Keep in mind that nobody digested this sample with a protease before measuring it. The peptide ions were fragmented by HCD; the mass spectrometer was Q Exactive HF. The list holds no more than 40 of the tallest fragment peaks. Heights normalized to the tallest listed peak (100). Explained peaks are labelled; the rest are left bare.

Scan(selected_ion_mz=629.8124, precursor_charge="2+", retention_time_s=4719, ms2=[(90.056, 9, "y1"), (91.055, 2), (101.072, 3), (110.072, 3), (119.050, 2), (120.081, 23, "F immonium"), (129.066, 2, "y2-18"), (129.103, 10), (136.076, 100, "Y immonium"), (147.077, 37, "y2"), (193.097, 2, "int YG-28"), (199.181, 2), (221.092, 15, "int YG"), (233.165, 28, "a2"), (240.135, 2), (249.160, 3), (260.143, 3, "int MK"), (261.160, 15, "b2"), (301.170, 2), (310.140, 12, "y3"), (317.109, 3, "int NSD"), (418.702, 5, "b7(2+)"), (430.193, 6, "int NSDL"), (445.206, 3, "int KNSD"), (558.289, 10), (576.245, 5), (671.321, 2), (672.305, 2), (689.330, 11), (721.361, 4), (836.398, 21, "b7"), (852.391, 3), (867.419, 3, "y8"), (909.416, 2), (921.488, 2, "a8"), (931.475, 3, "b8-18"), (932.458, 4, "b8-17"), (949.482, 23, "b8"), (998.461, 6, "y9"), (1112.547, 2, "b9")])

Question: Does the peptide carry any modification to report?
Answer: No modifications to list.

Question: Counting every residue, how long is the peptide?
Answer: The peptide is 11 residues long.

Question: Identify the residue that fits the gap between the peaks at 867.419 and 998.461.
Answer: The residue mass of methionine (M) is 131.040, which matches the gap of 131.042.

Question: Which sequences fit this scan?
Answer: FLMKNSDLYGA
Estimated confidence: 99%

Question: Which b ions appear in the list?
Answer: b2, b7, b8 and b9.

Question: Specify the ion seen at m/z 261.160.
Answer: What appears at m/z 261.160 is b2, namely the first 2 residues (FL), charge 1+.

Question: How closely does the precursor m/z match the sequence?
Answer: The expected m/z is 629.8105, making the error +3.1 ppm.